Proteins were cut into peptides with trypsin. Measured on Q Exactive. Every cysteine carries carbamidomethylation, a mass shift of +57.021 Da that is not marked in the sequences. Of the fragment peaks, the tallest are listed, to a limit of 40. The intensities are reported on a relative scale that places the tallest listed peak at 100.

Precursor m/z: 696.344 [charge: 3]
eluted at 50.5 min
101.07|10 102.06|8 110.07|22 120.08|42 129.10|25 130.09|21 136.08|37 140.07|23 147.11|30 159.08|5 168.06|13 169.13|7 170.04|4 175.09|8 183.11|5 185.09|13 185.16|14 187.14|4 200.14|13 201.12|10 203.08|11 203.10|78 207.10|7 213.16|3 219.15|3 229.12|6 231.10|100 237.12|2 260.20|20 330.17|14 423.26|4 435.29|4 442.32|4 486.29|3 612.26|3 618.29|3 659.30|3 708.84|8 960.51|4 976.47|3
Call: TEVIDNGGFGHHDLATYLK (90%)
Mods: none; Explained intensity: 73%; Cleavages seen: 6 of 18; Protein match: Dinitrogenase iron-molybdenum cofactor biosynthesis domain-containing protein (HMPREF9195_00671, A0AA87NSK8); Protein positions: 37-55; Neutral mass: 2086.010 Da; Residues the ladder does not order: T1-E2, I4-H11, H12-T16
Annotated peaks: b2 = 231.10, a2 = 203.10, F immonium = 120.08, Y immonium = 136.08, y1 = 147.11, y1-H2O = 129.10, H immonium = 110.07, y1-NH3 = 130.09, y2 = 260.20, internal VI-CO = 185.16, b3 = 330.17, internal EV-CO = 201.12, E immonium = 102.06, internal EV = 229.12, y3 = 423.26, y8 = 960.51, internal VI = 213.16